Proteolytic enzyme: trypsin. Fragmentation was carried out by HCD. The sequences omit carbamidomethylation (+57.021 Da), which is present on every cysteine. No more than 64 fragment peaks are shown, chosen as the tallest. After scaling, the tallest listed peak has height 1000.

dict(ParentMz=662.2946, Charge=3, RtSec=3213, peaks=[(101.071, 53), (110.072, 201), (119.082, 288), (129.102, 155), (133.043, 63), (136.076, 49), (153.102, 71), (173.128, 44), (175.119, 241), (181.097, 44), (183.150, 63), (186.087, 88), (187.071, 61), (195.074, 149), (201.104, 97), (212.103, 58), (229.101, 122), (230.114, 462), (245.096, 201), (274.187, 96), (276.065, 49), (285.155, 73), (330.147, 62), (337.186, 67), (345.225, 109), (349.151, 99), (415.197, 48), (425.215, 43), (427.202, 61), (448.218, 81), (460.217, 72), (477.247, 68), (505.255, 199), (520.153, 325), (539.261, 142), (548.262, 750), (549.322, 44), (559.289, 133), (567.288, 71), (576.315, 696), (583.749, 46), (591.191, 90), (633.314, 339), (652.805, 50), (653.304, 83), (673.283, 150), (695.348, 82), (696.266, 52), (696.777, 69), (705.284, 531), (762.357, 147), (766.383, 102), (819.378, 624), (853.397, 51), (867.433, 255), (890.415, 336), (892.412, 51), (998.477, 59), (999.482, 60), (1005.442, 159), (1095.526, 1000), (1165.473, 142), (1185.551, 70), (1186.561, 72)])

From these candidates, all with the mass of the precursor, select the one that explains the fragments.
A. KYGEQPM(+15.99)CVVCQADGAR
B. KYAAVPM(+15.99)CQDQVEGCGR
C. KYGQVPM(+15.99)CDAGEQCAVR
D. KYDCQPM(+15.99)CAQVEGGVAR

Candidate C: KYGQVPM(+15.99)CDAGEQCAVR. Per candidate, the matched b and y ions number 1 for A, 1 for B, 15 for C and 2 for D.

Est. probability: 99%
Fragment ions:
Imm-Q 101.071
Imm-C(cam) 133.043
Imm-Y 136.076
y1 175.119
internal GQ 186.087
internal DA 187.071
internal PM(+15.99) 245.096
y2 274.187
internal CD 276.065
internal GQV 285.155
b6++ 337.186
y3 345.225
internal YGQ 349.151
internal YGQV 448.218
b4-NH3 460.217
b4 477.247
y4 505.255
internal PM(+15.99)CD 520.153
b5-NH3 559.289
b5 576.315
b10++ 583.749
internal PM(+15.99)CDA 591.191
y5 633.314
y12-CH4SO++ 673.283
y12-NH3++ 696.777
y12++ 705.284
y6 762.357
y7 819.378
y8 890.415
y9 1005.442
y10 1165.473